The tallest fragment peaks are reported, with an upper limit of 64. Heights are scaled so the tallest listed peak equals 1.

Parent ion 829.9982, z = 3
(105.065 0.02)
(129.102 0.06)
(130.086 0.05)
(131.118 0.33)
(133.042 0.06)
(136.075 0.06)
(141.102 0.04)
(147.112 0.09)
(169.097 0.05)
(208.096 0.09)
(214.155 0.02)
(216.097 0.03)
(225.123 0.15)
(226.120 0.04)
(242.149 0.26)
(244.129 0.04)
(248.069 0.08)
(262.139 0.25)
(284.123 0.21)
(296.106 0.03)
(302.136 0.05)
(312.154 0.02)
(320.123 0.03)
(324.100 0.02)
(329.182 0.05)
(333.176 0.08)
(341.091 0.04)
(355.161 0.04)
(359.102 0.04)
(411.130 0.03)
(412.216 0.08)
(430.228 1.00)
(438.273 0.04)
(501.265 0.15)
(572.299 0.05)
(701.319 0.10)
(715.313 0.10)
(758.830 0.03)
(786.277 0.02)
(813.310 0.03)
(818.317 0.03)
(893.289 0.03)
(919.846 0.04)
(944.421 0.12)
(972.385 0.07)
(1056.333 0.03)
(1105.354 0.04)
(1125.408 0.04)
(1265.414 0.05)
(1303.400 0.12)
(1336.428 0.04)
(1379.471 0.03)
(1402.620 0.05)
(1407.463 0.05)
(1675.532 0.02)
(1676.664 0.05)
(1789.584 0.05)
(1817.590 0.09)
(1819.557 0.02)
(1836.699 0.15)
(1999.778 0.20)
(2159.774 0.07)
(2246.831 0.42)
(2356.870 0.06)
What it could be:
1. LQSC[Carbamidomethyl]YC[Carbamidomethyl]C[Carbamidomethyl]DGREDGGEEAAPADK (confidence 0.99)
Mods: carbamidomethylation on C4, carbamidomethylation on C6 and carbamidomethylation on C7; Mass error: -0.4 ppm; Intensity explained: 72%; Bonds covered: 14 of 21
Explained peaks:
129.102	y1-H2O+
130.086	y1-NH3+
133.042	immonium C(cam)
136.075	immonium Y
141.102	AP-CO internal
147.112	y1+
169.097	AP internal
214.155	a2+
216.097	QS internal
225.123	b2-NH3+
242.149	b2+
244.129	y2-H2O+
248.069	SC[Carbamidomethyl] internal
262.139	y2+
284.123	PAD internal
296.106	C[Carbamidomethyl]Y-CO internal
312.154	b3-NH3+
324.100	C[Carbamidomethyl]Y internal
329.182	b3+
333.176	y3+
355.161	APAD internal
411.130	SC[Carbamidomethyl]Y internal
412.216	y4-H2O+
430.228	y4+
501.265	y5+
572.299	y6+
701.319	y14++
758.830	y15++
944.421	y10+
1676.664	y16+
1836.699	y17+
1999.778	y18+
2159.774	y19+
2246.831	y20+
2356.870	y21-H2O+

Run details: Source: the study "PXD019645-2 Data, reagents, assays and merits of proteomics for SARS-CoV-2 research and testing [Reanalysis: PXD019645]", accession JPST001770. Digestion: trypsin. MS used: Orbitrap Fusion Lumos.